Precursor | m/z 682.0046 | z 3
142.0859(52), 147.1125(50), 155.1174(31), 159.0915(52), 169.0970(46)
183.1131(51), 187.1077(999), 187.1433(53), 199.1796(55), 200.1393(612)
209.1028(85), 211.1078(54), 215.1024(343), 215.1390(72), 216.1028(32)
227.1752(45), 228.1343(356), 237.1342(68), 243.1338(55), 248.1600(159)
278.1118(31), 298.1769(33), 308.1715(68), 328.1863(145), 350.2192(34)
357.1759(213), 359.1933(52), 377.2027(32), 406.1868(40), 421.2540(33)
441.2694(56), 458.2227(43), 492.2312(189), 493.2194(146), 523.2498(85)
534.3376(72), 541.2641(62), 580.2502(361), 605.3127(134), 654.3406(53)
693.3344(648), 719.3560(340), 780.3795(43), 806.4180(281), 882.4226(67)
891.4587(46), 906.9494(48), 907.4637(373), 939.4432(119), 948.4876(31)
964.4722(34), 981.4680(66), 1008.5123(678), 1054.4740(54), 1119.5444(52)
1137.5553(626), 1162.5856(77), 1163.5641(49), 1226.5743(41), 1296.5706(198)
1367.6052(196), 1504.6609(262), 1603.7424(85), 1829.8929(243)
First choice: DVLIVHAAGNDGYNIDETK, very high
Theoretical neutral mass: 2042.9909 Da; Explained intensity: 41%; Bonds covered: 15 of 18; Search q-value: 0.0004; Measured neutral mass: 2042.992 Da; Order not fixed by the main ion series: D1-V2, A8-N10
Fragment assignments:
147.11,y1
248.16,y2
377.20,y3
492.23,y4
605.31,y5
719.36,y6
882.42,y7
939.44,y8
1054.47,y9
1296.57,y12
1367.61,y13
1504.66,y14
1603.74,y15
1829.89,y17
215.10,b2
328.19,b3
441.27,b4
1162.59,b12
359.19,y3-H2O
906.95,y17-NH3^2
187.11,a2
308.17,internal VHA
350.22,internal IVH
421.25,internal IVHA

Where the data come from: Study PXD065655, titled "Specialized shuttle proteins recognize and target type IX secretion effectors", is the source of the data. Species: Flavobacterium johnsoniae. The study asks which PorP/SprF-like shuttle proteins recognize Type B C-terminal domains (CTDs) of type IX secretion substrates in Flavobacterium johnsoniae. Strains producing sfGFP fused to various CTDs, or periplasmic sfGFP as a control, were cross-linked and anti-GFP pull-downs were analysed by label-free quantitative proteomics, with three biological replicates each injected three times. Conditions of this sample: strain: CJ1827 (streptomycin-resistant derivative of ATCC 17061); material: cell lysate; medium: Casitone Yeast Extract (CYE); extract: anti-GFP co-immunoprecipitation after DSSO cross-linking. Protease: trypsin. MS/MS acquired on Q Exactive Plus. Fragments with a clear isotope pattern were recalculated as singly charged ions.